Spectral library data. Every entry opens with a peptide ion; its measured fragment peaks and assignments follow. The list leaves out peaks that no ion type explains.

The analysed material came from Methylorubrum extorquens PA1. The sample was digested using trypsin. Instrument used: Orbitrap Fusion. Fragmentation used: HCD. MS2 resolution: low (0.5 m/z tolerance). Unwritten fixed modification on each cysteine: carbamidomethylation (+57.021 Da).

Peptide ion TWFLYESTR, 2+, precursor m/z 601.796
120.25	7	immonium F
136.09	3	immonium Y
159.08	9	immonium W
175.22	5	y1
260.11	81	a2
270.16	2	b2-18
276.23	2	y2
288.09	97	b2
346.19	2	y3-17
363.13	12	y3
363.93	2	y3+i
435.20	16	b3
492.27	25	y4
493.42	3	y4+i
520.36	2	a4
655.38	43	y5
656.42	6	y5+i
768.44	58	y6
769.52	6	y6+i
898.41	2	y7-17
915.53	100	y7
916.46	20	y7+i
Conf.: 99%

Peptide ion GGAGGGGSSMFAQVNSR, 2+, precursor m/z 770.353
175.17	12	y1
215.12	12	a4
272.09	15	a5
339.13	17	b6-18
359.26	23	y3-17
376.22	49	y3
396.14	18	b7-18
475.28	55	y4
563.84	17	y10(2+)
603.36	58	y5
674.33	90	y6
675.29	14	y6+i
761.67	41	prec-18(2+)
821.53	100	y7
822.52	36	y7+i
952.60	44	y8
1039.58	55	y9
1040.72	14	y9+i
1126.67	22	y10
1183.60	23	y11
1354.76	11	y14
Conf.: 99%